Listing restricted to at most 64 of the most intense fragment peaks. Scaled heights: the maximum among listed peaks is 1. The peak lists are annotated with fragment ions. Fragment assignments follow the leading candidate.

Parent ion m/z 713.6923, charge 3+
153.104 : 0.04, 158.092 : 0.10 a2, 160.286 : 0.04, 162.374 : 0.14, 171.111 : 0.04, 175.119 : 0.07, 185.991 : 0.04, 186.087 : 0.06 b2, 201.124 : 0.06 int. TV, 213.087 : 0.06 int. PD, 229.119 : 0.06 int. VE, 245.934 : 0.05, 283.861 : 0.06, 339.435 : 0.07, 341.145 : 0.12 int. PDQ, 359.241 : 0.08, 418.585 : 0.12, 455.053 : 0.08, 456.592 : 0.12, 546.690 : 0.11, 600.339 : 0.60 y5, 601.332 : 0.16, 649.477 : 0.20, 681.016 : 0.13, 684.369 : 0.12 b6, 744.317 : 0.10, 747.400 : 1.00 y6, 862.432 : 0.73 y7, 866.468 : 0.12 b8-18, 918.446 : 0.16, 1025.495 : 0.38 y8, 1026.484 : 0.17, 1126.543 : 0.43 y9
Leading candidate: NALKQETVETYDFPDQIK
Posterior probability: 90%
Other possibilities: none close
Theoretical neutral mass: 2138.0532 Da | Protein: Ras-related protein rab7-like (LOC113107436, A0A6P6Q0H9) | Order not shown by the fragments: N1-A2, L3-E6, T7-E9, P14-K18

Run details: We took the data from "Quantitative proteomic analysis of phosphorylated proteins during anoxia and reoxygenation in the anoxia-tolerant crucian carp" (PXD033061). The sample was taken from Carassius carassius. Experimental condition: material: brain; extract: phosphopeptides (TiO2 enrichment). The proteins underwent trypsin digestion. MS/MS acquired on Q Exactive.